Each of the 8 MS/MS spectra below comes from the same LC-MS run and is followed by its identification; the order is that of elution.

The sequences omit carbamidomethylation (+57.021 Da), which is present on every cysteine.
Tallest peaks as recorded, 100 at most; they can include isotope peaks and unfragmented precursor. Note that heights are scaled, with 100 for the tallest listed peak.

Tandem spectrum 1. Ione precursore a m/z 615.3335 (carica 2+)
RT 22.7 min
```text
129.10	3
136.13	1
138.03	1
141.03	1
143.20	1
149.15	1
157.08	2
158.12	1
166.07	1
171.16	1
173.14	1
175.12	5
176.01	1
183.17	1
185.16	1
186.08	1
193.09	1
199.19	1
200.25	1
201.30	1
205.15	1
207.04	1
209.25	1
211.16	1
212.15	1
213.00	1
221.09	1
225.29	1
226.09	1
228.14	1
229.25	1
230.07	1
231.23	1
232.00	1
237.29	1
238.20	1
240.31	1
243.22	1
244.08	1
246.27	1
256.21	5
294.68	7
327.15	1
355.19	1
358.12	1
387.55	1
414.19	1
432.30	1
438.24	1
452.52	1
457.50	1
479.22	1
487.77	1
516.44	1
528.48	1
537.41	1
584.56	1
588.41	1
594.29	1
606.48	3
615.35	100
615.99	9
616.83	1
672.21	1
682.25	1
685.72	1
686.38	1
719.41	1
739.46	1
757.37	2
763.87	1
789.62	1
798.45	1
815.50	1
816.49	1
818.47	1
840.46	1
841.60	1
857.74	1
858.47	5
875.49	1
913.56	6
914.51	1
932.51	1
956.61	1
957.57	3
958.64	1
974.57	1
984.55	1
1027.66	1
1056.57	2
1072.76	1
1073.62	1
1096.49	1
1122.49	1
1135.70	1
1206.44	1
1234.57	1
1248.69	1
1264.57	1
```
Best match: GVVVTADRDAAR
Reliability: 0.99
Also possible: -
Modifications: none; Bonds covered: 8 of 11; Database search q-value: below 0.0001
Ion assignments: 129.10 a2 | 157.08 b2 | 175.12 y1 | 229.25 y2-NH3 | 246.27 y2 | 256.21 b3 | 355.19 b4 | 414.19 y4-H2O | 432.30 y4 | 487.77 y9++ | 537.41 y10++ | 588.41 y5 | 606.48 precursor-H2O++ | 686.38 y6-NH3 | 757.37 y7-NH3 | 798.45 b8 | 858.47 y8-NH3 | 875.49 y8 | 913.56 b9 | 914.51 b9 M+1 | 974.57 y9 | 984.55 b10 | 1056.57 y10-NH3 | 1073.62 y10

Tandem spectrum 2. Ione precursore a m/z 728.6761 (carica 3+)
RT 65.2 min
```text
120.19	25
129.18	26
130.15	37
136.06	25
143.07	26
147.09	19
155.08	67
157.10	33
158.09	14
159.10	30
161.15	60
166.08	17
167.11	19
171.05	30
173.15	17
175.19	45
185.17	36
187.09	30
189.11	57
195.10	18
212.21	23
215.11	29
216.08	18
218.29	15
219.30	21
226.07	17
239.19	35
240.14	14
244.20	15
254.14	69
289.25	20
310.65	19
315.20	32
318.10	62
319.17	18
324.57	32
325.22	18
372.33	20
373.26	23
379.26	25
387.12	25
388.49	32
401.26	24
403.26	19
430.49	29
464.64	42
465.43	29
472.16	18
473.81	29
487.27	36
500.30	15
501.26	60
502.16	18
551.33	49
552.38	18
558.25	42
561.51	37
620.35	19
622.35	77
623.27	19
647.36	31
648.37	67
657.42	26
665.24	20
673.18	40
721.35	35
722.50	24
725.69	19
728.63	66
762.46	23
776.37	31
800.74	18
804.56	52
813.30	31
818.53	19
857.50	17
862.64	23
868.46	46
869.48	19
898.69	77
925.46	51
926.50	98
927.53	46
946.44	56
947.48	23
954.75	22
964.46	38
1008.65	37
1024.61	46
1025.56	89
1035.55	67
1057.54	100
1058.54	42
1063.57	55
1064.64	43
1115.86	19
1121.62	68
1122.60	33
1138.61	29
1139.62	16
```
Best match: RDDNFQTSVPGVFVAGDM(ox)GR
Reliability: 0.99
Also possible: -
Modifications: oxidation on M18; Bonds covered: 12 of 19; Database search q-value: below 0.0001
Ion assignments: 120.19 imm. F | 129.18 a1 | 175.19 y1 | 244.20 a2 | 379.26 y3 | 501.26 b4 | 502.16 b4 M+1 | 551.33 y5 | 552.38 y5 M+1 | 561.51 y11++ | 620.35 a5 | 622.35 y6 | 623.27 y6 M+1 | 648.37 b5 | 721.35 y7 | 776.37 b6 | 868.46 y8 | 869.48 y8 M+1 | 946.44 b8-H2O | 964.46 b8 | 1024.61 y10 | 1063.57 b9 | 1064.64 b9 M+1 | 1121.62 y11 | 1122.60 y11 M+1

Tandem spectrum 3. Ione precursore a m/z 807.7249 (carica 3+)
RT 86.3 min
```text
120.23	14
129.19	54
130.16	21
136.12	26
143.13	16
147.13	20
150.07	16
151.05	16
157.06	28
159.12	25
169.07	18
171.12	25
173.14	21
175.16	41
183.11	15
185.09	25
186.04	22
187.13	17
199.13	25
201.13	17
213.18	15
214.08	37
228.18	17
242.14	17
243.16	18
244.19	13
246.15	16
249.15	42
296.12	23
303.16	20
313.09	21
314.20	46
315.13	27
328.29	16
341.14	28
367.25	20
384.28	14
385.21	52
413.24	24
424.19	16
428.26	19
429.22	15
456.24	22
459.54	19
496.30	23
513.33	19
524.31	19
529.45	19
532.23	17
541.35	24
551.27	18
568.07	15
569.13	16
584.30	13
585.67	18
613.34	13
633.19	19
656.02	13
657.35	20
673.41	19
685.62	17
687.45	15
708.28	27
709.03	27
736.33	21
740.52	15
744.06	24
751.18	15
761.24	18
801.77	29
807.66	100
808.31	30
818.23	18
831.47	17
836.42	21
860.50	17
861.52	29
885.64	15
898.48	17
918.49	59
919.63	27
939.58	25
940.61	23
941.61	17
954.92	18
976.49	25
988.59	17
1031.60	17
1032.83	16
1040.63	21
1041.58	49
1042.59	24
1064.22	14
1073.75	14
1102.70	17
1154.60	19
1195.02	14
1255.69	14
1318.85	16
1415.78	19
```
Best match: TM(ox)TDGEGAGVAPTDALSTFSHLVK
Reliability: 0.99
Also possible: -
Modifications: oxidation on M2; Bonds covered: 12 of 23; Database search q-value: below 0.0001
Ion assignments: 120.23 imm. F | 129.19 y1-H2O | 147.13 y1 | 228.18 y2-H2O | 246.15 y2 | 249.15 b2 | 496.30 y4 | 529.45 y15+++ | 744.06 y14++ | 801.77 precursor-H2O+++ | 818.23 b9-H2O | 831.47 y7 | 836.42 b9 | 918.49 y8 | 919.63 y8 M+1 | 1031.60 y9 | 1102.70 y10 | 1318.85 y12 | 1415.78 y13

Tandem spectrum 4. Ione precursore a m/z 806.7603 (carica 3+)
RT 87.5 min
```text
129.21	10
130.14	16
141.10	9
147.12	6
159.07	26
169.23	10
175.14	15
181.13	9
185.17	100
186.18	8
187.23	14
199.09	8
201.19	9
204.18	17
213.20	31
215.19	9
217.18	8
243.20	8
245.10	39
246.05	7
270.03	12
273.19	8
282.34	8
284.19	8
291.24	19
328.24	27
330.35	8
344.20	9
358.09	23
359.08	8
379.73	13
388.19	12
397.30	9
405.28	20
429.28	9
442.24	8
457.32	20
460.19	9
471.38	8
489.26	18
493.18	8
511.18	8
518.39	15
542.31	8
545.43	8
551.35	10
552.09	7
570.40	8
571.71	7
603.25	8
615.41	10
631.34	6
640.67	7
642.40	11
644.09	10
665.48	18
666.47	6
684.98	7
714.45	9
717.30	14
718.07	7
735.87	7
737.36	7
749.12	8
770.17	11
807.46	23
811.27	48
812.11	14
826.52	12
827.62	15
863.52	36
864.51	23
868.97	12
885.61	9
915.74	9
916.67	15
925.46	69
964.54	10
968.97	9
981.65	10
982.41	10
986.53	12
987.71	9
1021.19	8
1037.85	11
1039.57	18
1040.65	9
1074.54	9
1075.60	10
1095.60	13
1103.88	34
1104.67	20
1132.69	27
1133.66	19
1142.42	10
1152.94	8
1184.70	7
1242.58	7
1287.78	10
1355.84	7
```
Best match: LVDEIIDGRFQPATPTFLNSGK
Reliability: 0.99
Also possible: -
Modifications: none; Bonds covered: 13 of 21; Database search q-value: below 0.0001
Ion assignments: 129.21 y1-H2O | 130.14 y1-NH3 | 147.12 y1 | 185.17 a2 | 204.18 y2 | 213.20 b2 | 273.19 y3-H2O | 291.24 y3 | 328.24 b3 | 405.28 y4 | 429.28 a4 | 457.32 b4 | 518.39 y5 | 542.31 a5 | 570.40 b5 | 644.09 b11++ | 665.48 y6 or b6-H2O | 811.27 y15++ | 863.52 y8 | 864.51 y8 M+1 | 925.46 y17++ | 964.54 y9 | 981.65 y18++ | 1103.88 y20++ | 1132.69 y11 | 1133.66 y11 M+1

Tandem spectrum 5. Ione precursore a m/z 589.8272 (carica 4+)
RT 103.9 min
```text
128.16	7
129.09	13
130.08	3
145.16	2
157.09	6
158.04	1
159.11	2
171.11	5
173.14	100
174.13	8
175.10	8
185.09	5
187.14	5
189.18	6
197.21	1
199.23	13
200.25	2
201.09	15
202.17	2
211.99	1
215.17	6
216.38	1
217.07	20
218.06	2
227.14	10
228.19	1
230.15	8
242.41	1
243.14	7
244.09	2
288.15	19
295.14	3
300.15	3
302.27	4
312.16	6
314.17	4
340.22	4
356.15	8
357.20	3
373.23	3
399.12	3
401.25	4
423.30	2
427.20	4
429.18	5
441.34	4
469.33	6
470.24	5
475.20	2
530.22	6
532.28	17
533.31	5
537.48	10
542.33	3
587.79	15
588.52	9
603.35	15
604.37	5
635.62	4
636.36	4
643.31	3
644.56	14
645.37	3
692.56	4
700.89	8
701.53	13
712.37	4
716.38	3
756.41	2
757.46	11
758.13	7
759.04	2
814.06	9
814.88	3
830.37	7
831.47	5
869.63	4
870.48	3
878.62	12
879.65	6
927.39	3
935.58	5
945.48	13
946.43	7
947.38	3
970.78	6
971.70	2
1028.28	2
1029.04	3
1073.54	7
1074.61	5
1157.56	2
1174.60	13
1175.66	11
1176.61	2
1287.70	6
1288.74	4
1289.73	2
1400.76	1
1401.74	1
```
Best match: SITDALEILLITKDNLAGYHR
Reliability: 0.99
Also possible: -
Modifications: none; Bonds covered: 18 of 20; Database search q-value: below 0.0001
Ion assignments: 173.14 a2 | 175.10 y1 | 201.09 b2 | 295.14 y2-NH3 | 312.16 y2 | 475.20 y3 | 532.28 y4 | 533.31 y4 M+1 | 537.48 y9++ | 587.79 y10++ | 603.35 y5 | 604.37 y5 M+1 | 644.56 y11++ | 700.89 y12++ | 712.37 b7-H2O | 716.38 y6 | 757.46 y13++ | 814.06 y14++ | 830.37 y7 | 831.47 y7 M+1 | 878.62 y15++ | 945.48 y8 | 946.43 y8 M+1 | 970.78 y17++ | 1028.28 y18++ | 1073.54 y9 | 1074.61 y9 M+1 | 1174.60 y10 | 1175.66 y10 M+1 | 1287.70 y11 | 1288.74 y11 M+1 | 1400.76 y12

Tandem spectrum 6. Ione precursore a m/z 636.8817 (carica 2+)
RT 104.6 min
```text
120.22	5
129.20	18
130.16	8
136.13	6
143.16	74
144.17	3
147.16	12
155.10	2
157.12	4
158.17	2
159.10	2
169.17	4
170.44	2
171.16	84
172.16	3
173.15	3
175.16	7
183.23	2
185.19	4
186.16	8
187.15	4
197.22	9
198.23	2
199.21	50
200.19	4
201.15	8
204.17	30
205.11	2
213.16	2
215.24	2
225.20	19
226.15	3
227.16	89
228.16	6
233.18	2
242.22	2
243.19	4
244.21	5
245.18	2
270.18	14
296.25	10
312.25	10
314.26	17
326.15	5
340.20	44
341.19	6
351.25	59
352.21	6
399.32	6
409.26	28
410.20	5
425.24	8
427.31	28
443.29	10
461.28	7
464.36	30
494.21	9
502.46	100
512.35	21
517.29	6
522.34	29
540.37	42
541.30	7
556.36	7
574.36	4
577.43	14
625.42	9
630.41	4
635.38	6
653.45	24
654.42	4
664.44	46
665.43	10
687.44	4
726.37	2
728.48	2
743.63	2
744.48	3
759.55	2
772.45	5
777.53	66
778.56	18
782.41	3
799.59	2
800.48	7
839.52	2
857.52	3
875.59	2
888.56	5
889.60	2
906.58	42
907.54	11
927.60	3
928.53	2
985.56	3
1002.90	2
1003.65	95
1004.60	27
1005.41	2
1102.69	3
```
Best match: GLVPEISLIFGK
Reliability: 0.99
Also possible: -
Modifications: none; Bonds covered: 10 of 11; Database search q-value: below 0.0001
Ion assignments: 120.22 imm. F | 129.20 y1-H2O | 143.16 a2 | 147.16 y1 | 171.16 b2 | 186.16 y2-H2O | 204.17 y2 | 242.22 a3 | 270.18 b3 | 351.25 y3 | 352.21 y3 M+1 | 464.36 y4 | 502.46 y9++ | 577.43 y5 | 664.44 y6 | 665.43 y6 M+1 | 759.55 y7-H2O | 777.53 y7 | 778.56 y7 M+1 | 888.56 y8-H2O | 906.58 y8 | 907.54 y8 M+1 | 985.56 y9-H2O | 1003.65 y9 | 1004.60 y9 M+1 | 1102.69 y10

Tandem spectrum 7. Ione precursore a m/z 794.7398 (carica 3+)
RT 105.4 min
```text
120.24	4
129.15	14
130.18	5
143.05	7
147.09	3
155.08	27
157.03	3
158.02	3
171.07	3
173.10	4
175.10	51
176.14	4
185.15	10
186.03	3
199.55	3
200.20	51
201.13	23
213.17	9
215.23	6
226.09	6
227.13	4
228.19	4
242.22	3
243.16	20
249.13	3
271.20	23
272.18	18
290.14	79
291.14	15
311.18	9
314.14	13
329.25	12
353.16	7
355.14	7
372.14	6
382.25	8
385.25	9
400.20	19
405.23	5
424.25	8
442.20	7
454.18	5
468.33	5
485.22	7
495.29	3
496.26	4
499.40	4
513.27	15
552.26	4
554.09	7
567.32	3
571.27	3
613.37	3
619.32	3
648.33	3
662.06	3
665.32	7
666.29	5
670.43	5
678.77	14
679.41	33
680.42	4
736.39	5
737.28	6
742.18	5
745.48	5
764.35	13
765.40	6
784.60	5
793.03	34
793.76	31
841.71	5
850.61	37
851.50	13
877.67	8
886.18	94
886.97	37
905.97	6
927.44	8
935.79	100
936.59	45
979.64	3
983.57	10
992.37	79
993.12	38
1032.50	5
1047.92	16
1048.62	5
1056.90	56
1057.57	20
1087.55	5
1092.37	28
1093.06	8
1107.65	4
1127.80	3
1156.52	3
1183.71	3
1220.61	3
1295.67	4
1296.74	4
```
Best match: AGAAELVADLDRLGHEVLFDDR
Reliability: 0.99
Also possible: -
Modifications: none; Bonds covered: 16 of 21; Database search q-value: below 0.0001
Ion assignments: 120.24 imm. F | 129.15 b2 | 175.10 y1 | 200.20 b3 | 243.16 a4 | 271.20 b4 | 290.14 y2 | 382.25 b5-H2O | 400.20 b5 | 405.23 y3 | 495.29 b6-H2O | 513.27 b6 | 552.26 y4 | 665.32 y5 | 678.77 y11++ | 745.48 b15++ | 764.35 y6 | 765.40 y6 M+1 | 850.61 y14++ | 886.18 y15++ | 935.79 y16++ | 992.37 y17++ | 1056.90 y18++ | 1087.55 y9 | 1092.37 y19++ | 1127.80 y20++ | 1295.67 b13

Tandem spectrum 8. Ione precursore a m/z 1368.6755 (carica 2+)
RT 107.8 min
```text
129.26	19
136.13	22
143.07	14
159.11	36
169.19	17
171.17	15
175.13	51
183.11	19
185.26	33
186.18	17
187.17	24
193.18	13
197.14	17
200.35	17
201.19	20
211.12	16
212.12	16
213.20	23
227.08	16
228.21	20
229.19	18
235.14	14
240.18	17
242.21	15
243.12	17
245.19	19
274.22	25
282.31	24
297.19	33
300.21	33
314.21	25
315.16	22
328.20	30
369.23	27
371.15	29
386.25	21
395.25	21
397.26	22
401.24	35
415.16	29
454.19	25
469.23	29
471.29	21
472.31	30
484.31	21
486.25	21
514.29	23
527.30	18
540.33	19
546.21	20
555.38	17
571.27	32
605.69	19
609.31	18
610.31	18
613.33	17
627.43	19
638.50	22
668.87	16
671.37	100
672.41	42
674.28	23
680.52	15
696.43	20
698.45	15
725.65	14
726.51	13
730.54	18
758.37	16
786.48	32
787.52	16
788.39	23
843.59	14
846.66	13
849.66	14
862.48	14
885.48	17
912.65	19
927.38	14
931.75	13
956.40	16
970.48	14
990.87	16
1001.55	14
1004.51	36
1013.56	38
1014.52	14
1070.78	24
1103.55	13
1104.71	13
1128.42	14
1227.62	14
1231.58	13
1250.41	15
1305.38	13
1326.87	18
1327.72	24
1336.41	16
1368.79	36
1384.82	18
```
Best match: LVDWLNSM(ox)VYDPALVTDELIEER
Reliability: 0.90
Also possible: -
Modifications: oxidation on M8; Bonds covered: 10 of 22; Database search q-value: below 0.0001
Ion assignments: 136.13 imm. Y | 159.11 imm. W | 175.13 y1 | 185.26 a2 | 213.20 b2 | 300.21 a3 | 328.20 b3 | 415.16 y3-H2O | 486.25 a4 | 514.29 b4 | 546.21 y4 | 609.31 b5-H2O | 627.43 b5 | 788.39 y6 | 885.48 y7-H2O | 1004.51 y8 | 1103.55 y9 | 1384.82 y12

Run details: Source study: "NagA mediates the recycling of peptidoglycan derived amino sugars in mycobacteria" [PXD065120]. The sample derives from Mycolicibacterium smegmatis. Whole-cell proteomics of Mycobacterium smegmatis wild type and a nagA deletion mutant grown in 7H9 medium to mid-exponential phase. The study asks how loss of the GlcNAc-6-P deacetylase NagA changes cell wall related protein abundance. Sample conditions: material: whole cells; medium: Middlebrook 7H9; time: mid-exponential phase (OD600 0.8); genotype: wild type. Peptides were generated by digestion with trypsin. The spectra were recorded on Orbitrap Fusion. Fragments were measured at unit resolution, so match them within 0.5 m/z.